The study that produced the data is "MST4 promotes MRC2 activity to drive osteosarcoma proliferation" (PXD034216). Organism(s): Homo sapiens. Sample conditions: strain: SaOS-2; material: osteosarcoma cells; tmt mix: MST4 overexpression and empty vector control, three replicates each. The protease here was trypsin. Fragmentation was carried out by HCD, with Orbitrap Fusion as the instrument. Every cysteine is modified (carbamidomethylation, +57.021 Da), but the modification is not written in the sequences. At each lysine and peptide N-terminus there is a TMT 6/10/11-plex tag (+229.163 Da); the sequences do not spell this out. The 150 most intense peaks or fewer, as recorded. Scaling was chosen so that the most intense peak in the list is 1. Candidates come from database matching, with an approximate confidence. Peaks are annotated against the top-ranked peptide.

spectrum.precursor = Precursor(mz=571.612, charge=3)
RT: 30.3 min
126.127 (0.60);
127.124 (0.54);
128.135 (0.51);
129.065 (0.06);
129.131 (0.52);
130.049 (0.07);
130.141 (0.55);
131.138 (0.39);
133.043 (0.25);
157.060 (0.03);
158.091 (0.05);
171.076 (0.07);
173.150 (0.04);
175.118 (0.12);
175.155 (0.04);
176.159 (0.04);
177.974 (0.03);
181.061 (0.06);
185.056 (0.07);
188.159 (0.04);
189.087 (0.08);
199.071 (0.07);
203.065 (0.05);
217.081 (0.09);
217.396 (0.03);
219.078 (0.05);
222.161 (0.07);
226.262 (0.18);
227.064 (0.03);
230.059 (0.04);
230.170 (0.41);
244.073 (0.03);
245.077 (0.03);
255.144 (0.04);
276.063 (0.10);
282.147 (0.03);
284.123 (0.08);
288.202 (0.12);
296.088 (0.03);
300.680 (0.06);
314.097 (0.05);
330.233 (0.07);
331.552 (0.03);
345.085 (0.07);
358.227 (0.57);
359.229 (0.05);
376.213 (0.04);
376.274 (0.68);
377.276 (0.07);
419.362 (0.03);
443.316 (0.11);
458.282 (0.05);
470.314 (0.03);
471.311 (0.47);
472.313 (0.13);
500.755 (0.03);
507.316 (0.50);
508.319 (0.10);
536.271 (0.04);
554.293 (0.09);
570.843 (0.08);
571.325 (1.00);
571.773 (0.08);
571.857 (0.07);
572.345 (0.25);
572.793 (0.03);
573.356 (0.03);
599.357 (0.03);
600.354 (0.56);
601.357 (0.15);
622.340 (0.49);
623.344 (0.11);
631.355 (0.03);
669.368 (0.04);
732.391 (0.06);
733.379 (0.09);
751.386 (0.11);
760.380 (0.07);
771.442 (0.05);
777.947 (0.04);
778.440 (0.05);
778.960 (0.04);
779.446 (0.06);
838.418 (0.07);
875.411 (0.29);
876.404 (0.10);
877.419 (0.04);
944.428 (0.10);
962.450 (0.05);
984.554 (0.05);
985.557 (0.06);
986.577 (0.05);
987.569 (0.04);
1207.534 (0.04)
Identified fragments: 376.27: y1, 507.32: y2, 622.34: y3, 751.39: y4, 838.42: y5, 358.23: b1, 471.31: b2, 600.35: b3, 760.38: b4, 875.41: b5, 962.45: b6, 733.38: y4-H2O, 944.43: b6-H2O, 330.23: a1, 443.32: a2, 732.39: a4, 185.06: internal DS-H2O, 189.09: internal SE-CO, 199.07: internal SE-H2O, 203.07: internal DS, 217.08: internal SE, 227.06: internal ED-H2O, 245.08: internal ED, 276.06: internal CD, 133.04: Imm-C(cam), 230.17: whole tag, 126.13: tag reporter, 127.12: tag reporter, 128.14: tag reporter, 129.13: tag reporter, 130.14: tag reporter, 131.14: tag reporter, 359.23: b1 M+1, 377.28: y1 M+1, 472.31: b2 M+1, 508.32: y2 M+1, 601.36: b3 M+1, 623.34: y3 M+1
Peptide candidates:
1) QIECDSEDMK - 99%
Mods: only the fixed ones
Calculated mass: 1711.8163 Da
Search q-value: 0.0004
From protein: THO complex subunit 1 (THOC1, Q96FV9)
Position in protein: 601-610